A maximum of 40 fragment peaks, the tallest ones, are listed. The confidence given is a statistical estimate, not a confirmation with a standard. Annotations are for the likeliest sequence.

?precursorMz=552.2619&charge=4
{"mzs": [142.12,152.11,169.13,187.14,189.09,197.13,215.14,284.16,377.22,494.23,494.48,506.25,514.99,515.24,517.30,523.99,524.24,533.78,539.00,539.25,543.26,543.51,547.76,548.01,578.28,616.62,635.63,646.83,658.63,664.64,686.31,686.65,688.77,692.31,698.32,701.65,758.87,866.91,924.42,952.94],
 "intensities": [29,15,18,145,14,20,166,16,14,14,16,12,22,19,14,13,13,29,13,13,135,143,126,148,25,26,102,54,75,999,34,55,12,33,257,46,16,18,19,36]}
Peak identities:
517.30,y4
377.22,y6 2+
533.78,y9 2+
646.83,y11 2+
758.87,y13 2+
506.25,y13 3+
866.91,y15 2+
578.28,y15 3+
924.42,y16 2+
616.62,y16 3+
952.94,y17 2+
635.63,y17 3+
664.64,y18 3+
698.32,y19 3+
523.99,y19 4+
215.14,b2
197.13,b2-H2O
284.16,b3-H2O
187.14,a2
547.76,p-H2O 4+
548.01,p-NH3 4+
189.09,int(TS)
524.24,y19 4+ isotope
Plausible peptides:
1) LTSGDSESHPEPTDHVLQEK [0.99]
Monoisotopic mass: 2205.0186 Da | Error: -0.0 ppm | Order taken from the database: S6-E7, S8-H9, P10-E11, P12-D14, H15-V16, L17-K20

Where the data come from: The sample: run type: standard. Fragmentation mode: HCD. Material: synthetic peptides.